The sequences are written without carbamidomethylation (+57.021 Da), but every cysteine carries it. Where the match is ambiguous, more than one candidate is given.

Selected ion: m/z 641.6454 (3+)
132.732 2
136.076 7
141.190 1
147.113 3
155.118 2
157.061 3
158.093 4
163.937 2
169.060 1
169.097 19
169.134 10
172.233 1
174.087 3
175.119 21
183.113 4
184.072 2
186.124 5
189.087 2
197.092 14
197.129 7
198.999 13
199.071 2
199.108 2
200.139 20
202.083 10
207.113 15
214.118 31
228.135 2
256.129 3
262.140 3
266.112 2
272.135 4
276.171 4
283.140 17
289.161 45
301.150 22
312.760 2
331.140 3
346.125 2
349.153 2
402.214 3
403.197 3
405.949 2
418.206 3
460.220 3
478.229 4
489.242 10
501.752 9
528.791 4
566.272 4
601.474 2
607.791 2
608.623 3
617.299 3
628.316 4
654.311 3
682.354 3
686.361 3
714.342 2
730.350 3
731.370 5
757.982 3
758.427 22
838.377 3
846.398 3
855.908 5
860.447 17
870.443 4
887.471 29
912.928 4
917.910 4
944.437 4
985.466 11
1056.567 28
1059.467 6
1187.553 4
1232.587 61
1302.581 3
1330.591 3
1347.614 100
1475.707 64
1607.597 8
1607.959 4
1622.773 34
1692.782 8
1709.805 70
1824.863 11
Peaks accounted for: y1-NH3 at 158.093; int(NS-CO) at 174.087; y1 at 175.119; int(NS-H2O) at 184.072; a2 at 186.124; b2-NH3 at 197.092; int(NS) at 202.083; b2 at 214.118; y2-NH3 at 272.135; int(FK) at 276.171; b3-H2O at 283.140; y2 at 289.161; b3 at 301.150; int(NSF-H2O) at 331.140; int(DTE) at 346.125; int(NSF) at 349.153; y3 at 418.206; int(SFKD) at 478.229; y4 at 489.242; y8++ at 501.752; y9++ at 566.272; y10-H2O++ at 607.791; y15+++ at 608.623; y5-NH3 at 628.316; y6 at 758.427; y14-H2O++ at 846.398; y7-NH3 at 870.443; y7 at 887.471; y8-NH3 at 985.466; y10 at 1232.587; y11-NH3 at 1330.591; y11 at 1347.614; y12 at 1475.707; y13 at 1622.773; y14-NH3 at 1692.782; y14 at 1709.805
Best match: VNSFKDTEDELRAENR, probability 99%
Elemental formula: C79H127N25O31
Theoretical neutral mass: 1921.9130 Da
Mass error: +0.7 ppm
Intensity explained: 70%
Bonds covered: 14 of 15
From protein: Putative p30 dbc protein (G4VSY1)
Location: 768-783
Taxon: Schistosoma mansoni
Observed mass: 1921.914 Da

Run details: Source species: Schistosoma mansoni. The sample: material: esophageal fragment; time: adult, 45 days after mouse infection. Cleavage enzyme: trypsin.